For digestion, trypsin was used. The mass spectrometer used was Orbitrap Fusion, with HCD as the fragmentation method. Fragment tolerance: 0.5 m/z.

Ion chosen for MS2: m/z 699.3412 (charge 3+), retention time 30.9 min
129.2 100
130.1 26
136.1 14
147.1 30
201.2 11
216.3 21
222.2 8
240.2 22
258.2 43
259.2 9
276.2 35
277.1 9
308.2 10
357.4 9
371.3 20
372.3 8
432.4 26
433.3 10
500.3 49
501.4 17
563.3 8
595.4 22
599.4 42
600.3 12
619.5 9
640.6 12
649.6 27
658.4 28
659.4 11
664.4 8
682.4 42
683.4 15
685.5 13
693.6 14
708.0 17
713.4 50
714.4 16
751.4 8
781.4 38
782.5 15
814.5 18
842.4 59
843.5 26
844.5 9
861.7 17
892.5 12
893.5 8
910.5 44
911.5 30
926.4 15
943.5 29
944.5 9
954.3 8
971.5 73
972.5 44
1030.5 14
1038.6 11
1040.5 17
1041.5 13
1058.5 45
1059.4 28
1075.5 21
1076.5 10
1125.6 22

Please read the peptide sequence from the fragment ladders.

Precursor at m/z 699.3412 and 3+, hence neutral mass 2095.002 Da.

y ions, from the C-terminus, starting at water plus a proton (19.018):
y1 147.1: +128.1 = K/Q
y2 276.2: +129.1 = E
y 432.4: +156.2 = tentatively R, or G + V, order unknown
y 595.4: +163.0 = Y
y 682.4: +87.0 = S
y 781.4: +99.0 = V
y 910.5: +129.1 = E
y 1038.6: +128.1 = K/Q
y 1125.6: +87.0 = S
Step from the last y ion to MH+: 970.4 = a gap, left open

We read the b series from the N-terminus, starting from a proton (1.007):
b 371.3: +370.3 = a gap, left open
b 500.3: +129.0 = E
b 599.4: +99.1 = V
b 713.4: +114.0 = N
b 842.4: +129.0 = E
b 971.5: +129.1 = E
b 1058.5: +87.0 = S

Sequence with mass gaps: <gap 370.3>EVNEES(K/Q)EVSY<gap 156.2>E(K/Q).

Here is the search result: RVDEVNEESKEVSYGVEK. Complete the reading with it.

370.3 = RVD (calculated 370.196)
156.2 = GV (calculated 156.090)
Whole peptide: calculated 2095.007 Da, measured 2095.002.

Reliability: 99%
Ions assigned: y1 147.1; y2 276.2; y4 432.4; y5 595.4; y6 682.4; y7 781.4; y8 910.5; y9 1038.6; y10 1125.6; y10 2+ 563.3; b3 371.3; b4 500.3; b5 599.4; b6 713.4; b6 2+ 357.4; b7 842.4; b8 971.5; b9 1058.5; b11 2+ 658.4; b12 2+ 708.0; b13 2+ 751.4; b15 2+ 861.7; y2-H2O 258.2; y8-H2O 892.5; b9-H2O 1040.5; b11-H2O 2+ 649.6; a8 943.5; a1 or y1-H2O 129.2; parent-H2O 3+ 693.6; imm. Y 136.1; y4 13C 433.3; b4 13C 501.4; b5 13C 600.3; y6 13C 683.4; b6 13C 714.4; y7 13C 782.5; b7 13C 843.5; y8 13C 911.5; b8 13C 972.5; b9-H2O 13C 1041.5; b9 13C 1059.4